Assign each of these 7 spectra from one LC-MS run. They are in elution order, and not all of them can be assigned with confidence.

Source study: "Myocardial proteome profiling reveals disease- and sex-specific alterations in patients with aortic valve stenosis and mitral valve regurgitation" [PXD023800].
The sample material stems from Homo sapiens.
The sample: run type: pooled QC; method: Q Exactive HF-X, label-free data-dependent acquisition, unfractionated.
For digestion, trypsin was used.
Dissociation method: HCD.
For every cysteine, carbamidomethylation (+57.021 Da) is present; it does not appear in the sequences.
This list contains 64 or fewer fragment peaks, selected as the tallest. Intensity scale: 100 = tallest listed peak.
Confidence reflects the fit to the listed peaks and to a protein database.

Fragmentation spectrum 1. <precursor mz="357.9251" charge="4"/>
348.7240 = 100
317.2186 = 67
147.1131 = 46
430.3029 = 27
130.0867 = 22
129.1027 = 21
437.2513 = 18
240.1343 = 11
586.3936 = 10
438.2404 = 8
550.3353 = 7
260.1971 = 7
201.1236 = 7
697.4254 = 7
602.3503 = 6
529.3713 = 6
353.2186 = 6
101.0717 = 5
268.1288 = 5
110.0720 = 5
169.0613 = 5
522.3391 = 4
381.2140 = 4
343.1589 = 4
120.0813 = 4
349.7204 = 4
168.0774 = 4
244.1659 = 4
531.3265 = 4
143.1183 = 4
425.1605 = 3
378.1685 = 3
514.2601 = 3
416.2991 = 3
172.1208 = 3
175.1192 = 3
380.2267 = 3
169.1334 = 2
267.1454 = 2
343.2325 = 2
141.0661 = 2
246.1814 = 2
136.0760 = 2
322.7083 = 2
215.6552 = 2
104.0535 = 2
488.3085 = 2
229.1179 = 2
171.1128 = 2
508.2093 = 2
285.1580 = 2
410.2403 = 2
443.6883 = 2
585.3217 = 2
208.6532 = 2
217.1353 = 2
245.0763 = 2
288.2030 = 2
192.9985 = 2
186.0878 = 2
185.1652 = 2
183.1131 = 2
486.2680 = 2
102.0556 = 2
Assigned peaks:
* 102.0556 = Imm-E
* 104.0535 = Imm-M
* 110.0720 = Imm-H
* 129.1027 = y1-H2O
* 130.0867 = y1-NH3
* 136.0760 = Imm-Y
* 141.0661 = b2-CH4SO
* 147.1131 = y1
* 172.1208 = y3 2+
* 246.1814 = y2
* 343.2325 = y3
* 378.1685 = b6 2+
* 443.6883 = b7 2+
* 508.2093 = b8 2+
What it could be:
  GM[Oxidation]HYLHMEAPVK - possible
  GMHYLHM[Oxidation]EAPVK - possible
The fragments leave the site open.
Organism: Homo sapiens

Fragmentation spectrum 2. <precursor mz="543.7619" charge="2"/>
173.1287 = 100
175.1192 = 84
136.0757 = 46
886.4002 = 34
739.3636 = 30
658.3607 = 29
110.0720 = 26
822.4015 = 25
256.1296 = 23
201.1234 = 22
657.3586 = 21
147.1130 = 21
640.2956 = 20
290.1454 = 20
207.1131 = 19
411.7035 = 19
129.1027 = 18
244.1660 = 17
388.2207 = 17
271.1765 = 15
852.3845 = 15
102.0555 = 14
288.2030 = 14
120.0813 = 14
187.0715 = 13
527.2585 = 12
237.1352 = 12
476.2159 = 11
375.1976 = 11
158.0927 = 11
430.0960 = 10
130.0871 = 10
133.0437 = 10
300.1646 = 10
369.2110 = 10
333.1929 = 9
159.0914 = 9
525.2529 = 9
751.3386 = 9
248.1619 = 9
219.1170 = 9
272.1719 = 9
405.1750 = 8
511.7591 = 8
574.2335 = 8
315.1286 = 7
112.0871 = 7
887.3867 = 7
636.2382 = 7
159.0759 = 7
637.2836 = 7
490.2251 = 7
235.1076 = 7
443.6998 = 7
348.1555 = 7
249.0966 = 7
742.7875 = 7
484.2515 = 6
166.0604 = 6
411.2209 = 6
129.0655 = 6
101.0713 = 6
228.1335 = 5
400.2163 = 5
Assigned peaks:
* 129.1027 = y1-H2O
* 130.0871 = y1-NH3
* 136.0757 = Imm-Y
* 147.1130 = y1
* 173.1287 = a2
* 201.1234 = b2
* 248.1619 = y2
* 348.1555 = b3
* 411.2209 = y3
* 411.7035 = y7-CH4SO 2+
* 443.6998 = y7 2+
* 511.7591 = precursor-CH4SO 2+
* 640.2956 = y5
* 739.3636 = y6
* 822.4015 = y7-CH4SO
* 886.4002 = y7
What it could be:
  SLM[Oxidation]VDNYTK - confident
Intensity explained: 38%; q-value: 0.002; Organism: Homo sapiens; Order taken from the database: S1-L2, D5-N6

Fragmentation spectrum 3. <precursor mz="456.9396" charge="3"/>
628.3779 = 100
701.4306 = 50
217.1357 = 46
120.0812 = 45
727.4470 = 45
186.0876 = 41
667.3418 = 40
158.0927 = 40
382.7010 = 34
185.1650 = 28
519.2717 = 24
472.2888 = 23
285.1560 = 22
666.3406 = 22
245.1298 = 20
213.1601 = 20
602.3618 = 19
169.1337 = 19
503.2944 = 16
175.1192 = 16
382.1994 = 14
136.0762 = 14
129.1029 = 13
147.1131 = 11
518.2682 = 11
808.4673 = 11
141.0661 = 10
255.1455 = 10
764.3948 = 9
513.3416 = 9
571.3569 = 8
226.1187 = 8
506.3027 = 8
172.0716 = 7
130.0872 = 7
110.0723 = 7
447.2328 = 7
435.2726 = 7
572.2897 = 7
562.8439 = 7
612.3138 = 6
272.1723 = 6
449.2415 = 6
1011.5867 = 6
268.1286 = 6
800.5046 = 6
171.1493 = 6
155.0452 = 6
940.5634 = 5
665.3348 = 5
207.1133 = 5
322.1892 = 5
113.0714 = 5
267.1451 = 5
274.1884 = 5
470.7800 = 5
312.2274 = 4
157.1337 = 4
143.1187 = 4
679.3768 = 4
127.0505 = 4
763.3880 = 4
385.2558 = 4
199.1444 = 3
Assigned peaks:
* 129.1029 = y1-H2O
* 130.0872 = y1-NH3
* 147.1131 = y1
* 217.1357 = a2
* 245.1298 = b2
* 470.7800 = y9 2+
* 506.3027 = y10 2+
* 513.3416 = y5
* 562.8439 = y11 2+
* 940.5634 = y9
* 1011.5867 = y10
What it could be:
  IMIANANKPGVLK - probable
Intensity explained: 14%; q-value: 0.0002; Organism: Homo sapiens; Order taken from the database: I1-M2, N5-K8, P9-L12
Looks chimeric with: NAVGVSLPR (2+), giving y1 175.1192, b2 186.0876, y2 272.1723, b3 285.1560, y3 385.2558, y4 472.2888, y5 571.3569, y6 628.3779, y7 727.4470

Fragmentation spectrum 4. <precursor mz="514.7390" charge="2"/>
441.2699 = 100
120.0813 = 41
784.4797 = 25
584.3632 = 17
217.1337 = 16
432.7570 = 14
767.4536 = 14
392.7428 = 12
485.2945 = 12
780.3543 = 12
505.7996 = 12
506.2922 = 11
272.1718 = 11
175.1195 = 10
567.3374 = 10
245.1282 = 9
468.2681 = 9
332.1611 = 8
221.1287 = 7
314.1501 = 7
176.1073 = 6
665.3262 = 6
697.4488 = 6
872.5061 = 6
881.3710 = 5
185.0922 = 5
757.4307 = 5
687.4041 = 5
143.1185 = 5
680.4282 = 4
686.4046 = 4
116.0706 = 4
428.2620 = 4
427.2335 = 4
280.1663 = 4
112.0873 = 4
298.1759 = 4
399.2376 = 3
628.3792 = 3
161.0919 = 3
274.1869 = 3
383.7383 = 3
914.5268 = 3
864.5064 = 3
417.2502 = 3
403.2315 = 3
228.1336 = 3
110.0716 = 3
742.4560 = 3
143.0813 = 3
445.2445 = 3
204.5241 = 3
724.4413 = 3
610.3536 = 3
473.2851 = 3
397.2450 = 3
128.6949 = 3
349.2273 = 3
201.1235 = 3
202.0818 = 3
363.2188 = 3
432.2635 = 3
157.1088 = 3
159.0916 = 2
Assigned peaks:
* 112.0873 = Imm-R-NH3
* 120.0813 = Imm-F
* 157.1088 = y1-H2O
* 175.1195 = y1
* 221.1287 = a2
* 274.1869 = y2
* 403.2315 = y3
* 665.3262 = y5
* 780.3543 = y6
What it could be:
  FTDFDEVR - confident
Intensity explained: 17%; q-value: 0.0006; Order taken from the database: F1-T2, F4-D5

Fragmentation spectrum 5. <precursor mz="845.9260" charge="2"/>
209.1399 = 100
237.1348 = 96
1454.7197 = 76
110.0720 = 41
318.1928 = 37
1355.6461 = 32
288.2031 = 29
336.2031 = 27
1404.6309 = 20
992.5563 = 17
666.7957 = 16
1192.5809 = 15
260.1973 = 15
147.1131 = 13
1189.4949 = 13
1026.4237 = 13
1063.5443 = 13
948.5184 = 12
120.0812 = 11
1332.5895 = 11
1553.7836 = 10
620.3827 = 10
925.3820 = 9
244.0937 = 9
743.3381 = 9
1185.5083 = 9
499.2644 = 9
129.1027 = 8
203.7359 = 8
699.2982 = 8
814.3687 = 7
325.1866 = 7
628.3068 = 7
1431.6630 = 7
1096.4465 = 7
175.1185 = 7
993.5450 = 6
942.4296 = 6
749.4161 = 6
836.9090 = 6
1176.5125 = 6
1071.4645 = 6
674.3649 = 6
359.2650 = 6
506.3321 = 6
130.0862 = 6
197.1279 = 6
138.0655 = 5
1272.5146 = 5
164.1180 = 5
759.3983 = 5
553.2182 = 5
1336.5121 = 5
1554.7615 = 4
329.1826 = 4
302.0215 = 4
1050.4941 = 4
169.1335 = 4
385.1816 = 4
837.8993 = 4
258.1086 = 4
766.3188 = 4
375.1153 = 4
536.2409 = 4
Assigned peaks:
* 110.0720 = Imm-H
* 120.0812 = Imm-F
* 129.1027 = y1-H2O
* 130.0862 = y1-NH3
* 147.1131 = y1
* 209.1399 = a2
* 237.1348 = b2
* 244.0937 = int(EN)
* 258.1086 = int(QE)
* 260.1973 = y2
* 318.1928 = b3-H2O
* 336.2031 = b3
* 359.2650 = y3
* 499.2644 = b4
* 506.3321 = y4
* 536.2409 = b9 2+
* 620.3827 = y5
* 628.3068 = b5
* 666.7957 = b11 2+
* 743.3381 = b6
* 749.4161 = y6
* 814.3687 = b7
* 836.9090 = precursor-H2O 2+
* 942.4296 = b8
* 948.5184 = y8
* 1063.5443 = y9
* 1071.4645 = b9
* 1185.5083 = b10
* 1192.5809 = y10
* 1332.5895 = b11
* 1355.6461 = y11
* 1431.6630 = b12
* 1454.7197 = y12
* 1553.7836 = y13
What it could be:
  HVVYEDAQENFVLK - confident
Intensity explained: 74%; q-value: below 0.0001; Organism: Homo sapiens; Order taken from the database: none

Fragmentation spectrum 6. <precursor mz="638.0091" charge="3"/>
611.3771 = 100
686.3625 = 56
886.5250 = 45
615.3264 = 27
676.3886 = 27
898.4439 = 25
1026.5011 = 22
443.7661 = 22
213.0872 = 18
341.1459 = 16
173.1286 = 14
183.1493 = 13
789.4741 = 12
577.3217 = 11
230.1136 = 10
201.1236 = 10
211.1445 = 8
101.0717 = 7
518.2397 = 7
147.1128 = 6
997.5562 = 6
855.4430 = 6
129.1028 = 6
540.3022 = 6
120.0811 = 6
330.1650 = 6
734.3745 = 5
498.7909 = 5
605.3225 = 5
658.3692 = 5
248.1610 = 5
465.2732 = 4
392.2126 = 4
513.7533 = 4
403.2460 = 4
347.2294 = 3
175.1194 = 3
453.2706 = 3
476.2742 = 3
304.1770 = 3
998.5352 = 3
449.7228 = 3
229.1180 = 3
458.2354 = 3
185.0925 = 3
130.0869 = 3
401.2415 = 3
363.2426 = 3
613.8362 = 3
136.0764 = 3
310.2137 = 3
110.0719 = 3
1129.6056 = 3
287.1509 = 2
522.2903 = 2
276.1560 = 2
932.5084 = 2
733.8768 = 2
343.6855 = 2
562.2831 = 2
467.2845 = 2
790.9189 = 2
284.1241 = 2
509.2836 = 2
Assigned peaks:
* 101.0717 = Imm-Q
* 120.0811 = Imm-F
* 129.1028 = y1-H2O
* 130.0869 = y1-NH3
* 147.1128 = y1
* 173.1286 = int(VT-CO)
* 183.1493 = int(PI-CO)
* 185.0925 = int(PD-CO)
* 201.1236 = int(VT)
* 211.1445 = int(PI)
* 213.0872 = int(PD)
* 229.1180 = int(EV)
* 248.1610 = y2
* 284.1241 = int(PDA)
* 287.1509 = b2-NH3
* 304.1770 = b2
* 310.2137 = int(PIV)
* 330.1650 = int(VTE)
* 341.1459 = int(PDQ)
* 343.6855 = b6 2+
* 347.2294 = y3
* 392.2126 = b7 2+
* 403.2460 = b3
* 443.7661 = y8 2+
* 449.7228 = b8 2+
* 476.2742 = y4
* 498.7909 = y9-H2O 2+
* 513.7533 = b9 2+
* 540.3022 = int(PIVTE)
* 562.2831 = b10 2+
* 577.3217 = y5
* 605.3225 = y11-NH3 2+
* 613.8362 = y11 2+
* 615.3264 = b5
* 658.3692 = a6
* 676.3886 = y6
* 686.3625 = b6
* 789.4741 = y7
* 886.5250 = y8
* 898.4439 = b8
* 997.5562 = y9-NH3
* 1026.5011 = b9
* 1129.6056 = y10
What it could be:
  FRVPDAPDQPIVTEVTK - confident
Intensity explained: 72%; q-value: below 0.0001; Organism: Homo sapiens; Order taken from the database: F1-R2, P4-D5

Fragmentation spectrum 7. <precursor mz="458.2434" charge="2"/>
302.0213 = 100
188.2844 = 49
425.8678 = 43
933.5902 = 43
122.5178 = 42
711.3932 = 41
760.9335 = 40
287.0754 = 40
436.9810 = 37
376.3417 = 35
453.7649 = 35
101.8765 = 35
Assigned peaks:
* 711.3932 = y6
What it could be:
  FGHGDKVR - possible